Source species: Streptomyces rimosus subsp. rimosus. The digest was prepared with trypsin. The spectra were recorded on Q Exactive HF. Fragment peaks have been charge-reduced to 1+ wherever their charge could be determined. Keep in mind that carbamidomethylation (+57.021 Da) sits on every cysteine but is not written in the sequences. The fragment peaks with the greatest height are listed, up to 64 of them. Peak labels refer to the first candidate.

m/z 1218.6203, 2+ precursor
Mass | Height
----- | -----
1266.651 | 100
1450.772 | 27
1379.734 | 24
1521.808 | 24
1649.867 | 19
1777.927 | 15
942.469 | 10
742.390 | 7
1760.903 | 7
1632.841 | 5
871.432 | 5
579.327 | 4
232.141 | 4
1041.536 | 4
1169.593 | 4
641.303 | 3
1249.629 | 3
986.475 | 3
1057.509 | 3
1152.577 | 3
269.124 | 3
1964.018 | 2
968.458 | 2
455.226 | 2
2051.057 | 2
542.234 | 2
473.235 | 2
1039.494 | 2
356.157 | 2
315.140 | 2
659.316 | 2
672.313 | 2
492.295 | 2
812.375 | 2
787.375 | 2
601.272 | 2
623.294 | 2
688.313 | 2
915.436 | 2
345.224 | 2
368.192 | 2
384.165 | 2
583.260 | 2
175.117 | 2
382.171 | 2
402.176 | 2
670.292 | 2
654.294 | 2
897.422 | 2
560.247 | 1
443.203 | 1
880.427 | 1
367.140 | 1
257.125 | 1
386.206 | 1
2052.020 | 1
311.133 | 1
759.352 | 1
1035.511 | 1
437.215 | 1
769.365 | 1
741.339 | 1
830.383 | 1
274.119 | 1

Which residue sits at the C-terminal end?
R (arginine).

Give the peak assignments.
ion	m/z
y1	175.117
y2	232.141
y3	345.224
y4	492.295
y5	579.327
y6	742.390
y7	871.432
y8	942.469
y9	1041.536
y10	1169.593
y11	1266.651
y12	1379.734
y13	1450.772
y14	1521.808
y15	1649.867
y16	1777.927
y17	1964.018
b5	386.206
b6	473.235
b7	659.316
b8	787.375
b9	915.436
b10	986.475
b11	1057.509
y15-17	1632.841
y16-17	1760.903
b5-18	368.192
b6-18	455.226
b7-18	641.303
b8-18	769.365
b9-18	897.422
b10-18	968.458
b11-18	1039.494
b12-18	1152.577
b13-18	1249.629
int. QQ	257.125
int. SW	274.119
int. SWQ-18	384.165
int. SWQ	402.176
int. WQQ	443.203

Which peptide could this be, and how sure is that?
1) GAVSASWQQAALPQVAEYSFIGR	0.99

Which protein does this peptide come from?
Secreted protein (SRIMR7_38475, A0ABY3ZCP7), residues 288 to 310.

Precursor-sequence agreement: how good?
The m/z should be 1218.6190 in theory, so the error is +1.1 ppm.